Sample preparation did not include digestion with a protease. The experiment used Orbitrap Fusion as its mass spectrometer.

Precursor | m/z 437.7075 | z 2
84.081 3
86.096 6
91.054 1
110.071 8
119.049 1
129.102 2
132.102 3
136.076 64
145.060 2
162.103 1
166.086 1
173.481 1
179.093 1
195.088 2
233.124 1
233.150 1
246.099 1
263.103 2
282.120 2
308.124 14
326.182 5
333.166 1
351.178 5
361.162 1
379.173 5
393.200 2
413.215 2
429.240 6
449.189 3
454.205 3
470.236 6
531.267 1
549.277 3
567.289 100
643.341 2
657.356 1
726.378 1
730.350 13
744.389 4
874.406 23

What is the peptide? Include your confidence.
SGYPGSHGI
How sure: high, 99%
Runners-up: n/a

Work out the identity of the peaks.
86.10 (immonium L/I); 110.07 (immonium H); 132.10 (y1); 136.08 (immonium Y); 145.06 (b2); 195.09 (int. HG); 282.12 (int. GSH); 308.12 (b3); 326.18 (y3); 379.17 (int. PGSH); 413.22 (y4); 470.24 (y5); 549.28 (y6-H2O); 567.29 (y6); 730.35 (y7); 874.41 (parent)

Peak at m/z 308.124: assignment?
Peak at m/z 308.124, assigned b3: the first 3 residues (SGY), charge 1+.

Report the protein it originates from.
Focal adhesion kinase 1 (PTK2, Q05397), residues 745 to 753.